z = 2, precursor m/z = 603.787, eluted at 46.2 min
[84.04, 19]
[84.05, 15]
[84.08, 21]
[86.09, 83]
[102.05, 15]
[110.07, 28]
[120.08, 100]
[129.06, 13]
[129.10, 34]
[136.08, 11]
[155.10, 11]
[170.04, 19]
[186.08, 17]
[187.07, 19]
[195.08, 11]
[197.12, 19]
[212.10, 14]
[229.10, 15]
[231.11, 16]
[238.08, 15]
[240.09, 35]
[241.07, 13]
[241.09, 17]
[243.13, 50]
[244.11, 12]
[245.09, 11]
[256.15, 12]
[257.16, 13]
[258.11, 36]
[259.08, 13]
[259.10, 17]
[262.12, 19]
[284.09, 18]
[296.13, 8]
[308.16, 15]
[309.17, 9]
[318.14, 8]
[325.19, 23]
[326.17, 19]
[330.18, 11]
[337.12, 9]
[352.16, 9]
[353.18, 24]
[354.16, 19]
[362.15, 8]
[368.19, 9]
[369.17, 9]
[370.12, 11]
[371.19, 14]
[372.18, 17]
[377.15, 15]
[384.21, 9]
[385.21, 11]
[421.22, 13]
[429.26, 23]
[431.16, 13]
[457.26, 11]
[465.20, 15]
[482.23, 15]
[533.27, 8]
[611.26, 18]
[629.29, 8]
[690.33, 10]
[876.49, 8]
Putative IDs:
1. EQIEEIFNNA (prob. 99%)
Elemental formula: C52H79N13O20; Calculated mass: 1205.5564 Da; Intensity explained: 38%; Protein: 3',5'-cyclic-nucleotide phosphodiesterase (HP_1042, O25683); Species: Helicobacter pylori; Neutral mass: 1205.559 Da; Order not shown by the fragments: E1-Q2, E4-I6, N8-A10
Labelled peaks: 318.14 y_3, 465.20 y_4, 258.11 b_2, 371.19 b_3, 186.08 y_2-H2O, 187.07 y_2-NH3, 240.09 b_2-H2O, 353.18 b_3-H2O, 354.16 b_3-NH3, 482.23 b_4-H2O, 611.26 b_5-H2O, 372.18 internal-IEE, 84.04 imm(E-H2O), 86.09 imm(L/I), 120.08 imm(F)

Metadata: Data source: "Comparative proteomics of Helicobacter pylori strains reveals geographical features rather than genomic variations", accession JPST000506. Sample conditions: organism: Helicobacter pylori. Proteins were cut into peptides with trypsin.